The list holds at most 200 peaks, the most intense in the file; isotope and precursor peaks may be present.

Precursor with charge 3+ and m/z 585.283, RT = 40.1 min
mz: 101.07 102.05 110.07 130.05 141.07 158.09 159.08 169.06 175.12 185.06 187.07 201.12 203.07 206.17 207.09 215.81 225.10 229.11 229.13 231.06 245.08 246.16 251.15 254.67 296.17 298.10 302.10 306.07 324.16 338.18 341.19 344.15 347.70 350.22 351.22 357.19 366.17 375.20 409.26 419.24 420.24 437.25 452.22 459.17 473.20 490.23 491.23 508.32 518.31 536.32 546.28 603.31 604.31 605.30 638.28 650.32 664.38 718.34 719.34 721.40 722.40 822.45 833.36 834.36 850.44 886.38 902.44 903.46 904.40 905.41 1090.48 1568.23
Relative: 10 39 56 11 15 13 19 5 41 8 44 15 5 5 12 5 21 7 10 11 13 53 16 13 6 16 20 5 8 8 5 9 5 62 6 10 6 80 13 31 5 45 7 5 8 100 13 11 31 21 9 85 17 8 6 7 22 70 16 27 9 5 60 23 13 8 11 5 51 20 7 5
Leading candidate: VLHSVQGEADDLDEAR
Probability correct: 0.99
Alternatives: -
Modifications: none
Calculated mass: 1752.8279 Da
Cleavages seen: 13 of 15
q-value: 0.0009
Termini: one end was not made by the enzyme
Residues the ladder does not order: V1-H3
Explained peaks: 490.23 -> y4, 603.31 -> y5, 375.20 -> y3, 718.34 -> y6, 350.22 -> b3, 833.36 -> y7, 110.07 -> Imm-H, 246.16 -> y2, 904.40 -> y8, 437.25 -> b4, 187.07 -> internal GE, 175.12 -> y1, 102.05 -> Imm-E, 419.24 -> b4-H2O, 518.31 -> b5-H2O, 721.40 -> b7, 834.36 -> y7 13C, 664.38 -> b6, 225.10 -> internal HS, 536.32 -> b5, 905.41 -> y8 13C, 302.10 -> internal ADD, 159.08 -> internal GE-CO, 604.31 -> y5 13C, 719.34 -> y6 13C, 251.15 -> internal LH, 850.44 -> b8, 491.23 -> y4 13C, 245.08 -> internal DE, 409.26 -> a4, 158.09 -> y1-NH3, 207.09 -> internal HS-H2O, 508.32 -> a5, 231.06 -> internal DD, 229.13 -> y2-NH3, 357.19 -> y3-H2O, 101.07 -> Imm-Q, 344.15 -> internal DDL, 722.40 -> b7 13C, 338.18 -> internal LHS, 886.38 -> y8-H2O, 324.16 -> internal HSV, 473.20 -> y4-NH3, 452.22 -> internal HSVQ, 351.22 -> b3 13C, 822.45 -> a8, 903.46 -> b9-H2O, 420.24 -> b4-H2O 13C, 169.06 -> internal GE-H2O, 203.07 -> internal DD-CO, 459.17 -> internal DDLD

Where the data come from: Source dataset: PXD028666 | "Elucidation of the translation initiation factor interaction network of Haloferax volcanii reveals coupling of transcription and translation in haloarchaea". Sample from Haloferax volcanii. Sample details: material: cytoplasmic extract, nickel affinity eluate; extract: His6-tag co-affinity isolation, tryptic digest. Digestion enzyme: trypsin. The spectra come from LTQ Orbitrap Velos, and fragmentation was by HCD.